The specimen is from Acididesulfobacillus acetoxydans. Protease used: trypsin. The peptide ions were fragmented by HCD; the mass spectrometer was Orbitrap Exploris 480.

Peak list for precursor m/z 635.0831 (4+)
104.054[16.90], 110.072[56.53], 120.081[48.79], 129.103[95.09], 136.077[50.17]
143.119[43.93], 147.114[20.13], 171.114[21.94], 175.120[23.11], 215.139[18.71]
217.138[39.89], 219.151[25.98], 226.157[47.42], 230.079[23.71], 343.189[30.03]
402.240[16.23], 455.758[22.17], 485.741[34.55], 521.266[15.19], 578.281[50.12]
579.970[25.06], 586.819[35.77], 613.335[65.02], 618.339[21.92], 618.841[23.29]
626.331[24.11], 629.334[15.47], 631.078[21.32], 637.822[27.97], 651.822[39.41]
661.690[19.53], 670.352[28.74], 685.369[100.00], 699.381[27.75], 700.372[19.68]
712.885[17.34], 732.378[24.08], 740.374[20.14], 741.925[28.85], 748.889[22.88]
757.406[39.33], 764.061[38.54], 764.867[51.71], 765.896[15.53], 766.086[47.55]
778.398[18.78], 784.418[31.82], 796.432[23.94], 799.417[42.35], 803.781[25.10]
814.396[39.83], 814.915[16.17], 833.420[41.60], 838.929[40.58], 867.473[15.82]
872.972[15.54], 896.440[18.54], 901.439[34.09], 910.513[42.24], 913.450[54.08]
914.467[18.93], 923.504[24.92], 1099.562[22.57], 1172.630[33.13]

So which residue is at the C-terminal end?
It is arginine (R).

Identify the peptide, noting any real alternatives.
1. RGEDLVYHANFPEVPKPQDLGR (prob. 0.99)

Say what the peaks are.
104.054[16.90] n/a, 110.072[56.53] Imm-H, 120.081[48.79] Imm-F, 129.103[95.09] n/a, 136.077[50.17] Imm-Y
143.119[43.93] n/a, 147.114[20.13] n/a, 171.114[21.94] n/a, 175.120[23.11] y1, 215.139[18.71] n/a
217.138[39.89] n/a, 219.151[25.98] n/a, 226.157[47.42] n/a, 230.079[23.71] n/a, 343.189[30.03] y6²⁺
402.240[16.23] n/a, 455.758[22.17] y8²⁺, 485.741[34.55] b8²⁺, 521.266[15.19] b9²⁺, 578.281[50.12] b10²⁺
579.970[25.06] n/a, 586.819[35.77] n/a, 613.335[65.02] n/a, 618.339[21.92] y11²⁺, 618.841[23.29] y11²⁺+i
626.331[24.11] n/a, 629.334[15.47] n/a, 631.078[21.32] n/a, 637.822[27.97] n/a, 651.822[39.41] b11²⁺
661.690[19.53] n/a, 670.352[28.74] b6, 685.369[100.00] y6, 699.381[27.75] n/a, 700.372[19.68] n/a
712.885[17.34] n/a, 732.378[24.08] y19³⁺, 740.374[20.14] y13-NH3²⁺, 741.925[28.85] n/a, 748.889[22.88] y13²⁺
757.406[39.33] n/a, 764.061[38.54] n/a, 764.867[51.71] b13²⁺, 765.896[15.53] n/a, 766.086[47.55] n/a
778.398[18.78] n/a, 784.418[31.82] y14²⁺, 796.432[23.94] y7-NH3, 799.417[42.35] n/a, 803.781[25.10] n/a
814.396[39.83] b14²⁺, 814.915[16.17] n/a, 833.420[41.60] b7, 838.929[40.58] n/a, 867.473[15.82] n/a
872.972[15.54] n/a, 896.440[18.54] n/a, 901.439[34.09] n/a, 910.513[42.24] y8, 913.450[54.08] n/a
914.467[18.93] n/a, 923.504[24.92] n/a, 1099.562[22.57] n/a, 1172.630[33.13] n/a
Further peaks fit a co-eluting peptide: GISVNWPNPTGK [z=2] - y1 = 147.11, b2 = 171.11, y6 = 613.34, y7 = 799.42, y8 = 913.45, y10 = 1099.56